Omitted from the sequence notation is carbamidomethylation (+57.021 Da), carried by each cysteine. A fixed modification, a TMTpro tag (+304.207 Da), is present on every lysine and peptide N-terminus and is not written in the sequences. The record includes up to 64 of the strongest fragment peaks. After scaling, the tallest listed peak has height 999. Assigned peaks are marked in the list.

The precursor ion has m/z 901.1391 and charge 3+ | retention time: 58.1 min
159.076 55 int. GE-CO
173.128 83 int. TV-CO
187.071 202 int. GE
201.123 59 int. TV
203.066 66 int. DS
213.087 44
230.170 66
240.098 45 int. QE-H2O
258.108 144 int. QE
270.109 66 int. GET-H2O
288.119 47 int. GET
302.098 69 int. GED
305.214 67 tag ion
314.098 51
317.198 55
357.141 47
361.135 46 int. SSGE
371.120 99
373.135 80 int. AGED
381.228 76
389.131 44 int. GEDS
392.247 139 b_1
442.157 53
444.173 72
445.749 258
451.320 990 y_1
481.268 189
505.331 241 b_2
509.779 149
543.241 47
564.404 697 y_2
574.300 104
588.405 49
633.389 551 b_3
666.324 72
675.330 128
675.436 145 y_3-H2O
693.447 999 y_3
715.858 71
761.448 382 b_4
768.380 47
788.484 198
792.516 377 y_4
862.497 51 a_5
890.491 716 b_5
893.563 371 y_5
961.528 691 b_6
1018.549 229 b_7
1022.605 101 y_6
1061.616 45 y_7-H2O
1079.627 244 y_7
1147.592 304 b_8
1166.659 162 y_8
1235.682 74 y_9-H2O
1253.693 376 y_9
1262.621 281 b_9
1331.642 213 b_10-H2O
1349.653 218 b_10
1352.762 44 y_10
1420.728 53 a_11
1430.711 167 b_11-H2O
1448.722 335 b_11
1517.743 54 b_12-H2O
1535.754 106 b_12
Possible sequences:
1. SLQQEAGEDSVSSGETVELK	firm
Mods: only the fixed ones
Elemental formula: C101[13C]14H191N25[15N]4O44
Calculated monoisotopic mass: 2700.3951 Da
Mass error: +0.1 ppm
Backbone bonds with an ion: 19 of 19
Protein: Oxidation resistance protein 1 (Oxr1, Q4KMM3)
Protein's organism: Mus musculus
Observed mass: 2700.395 Da

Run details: Sample source (organism): Mus musculus. Sample conditions: extract: streptavidin-enriched biotinylated proteins; fraction: fraction 3. Protease used: trypsin. These are HCD spectra.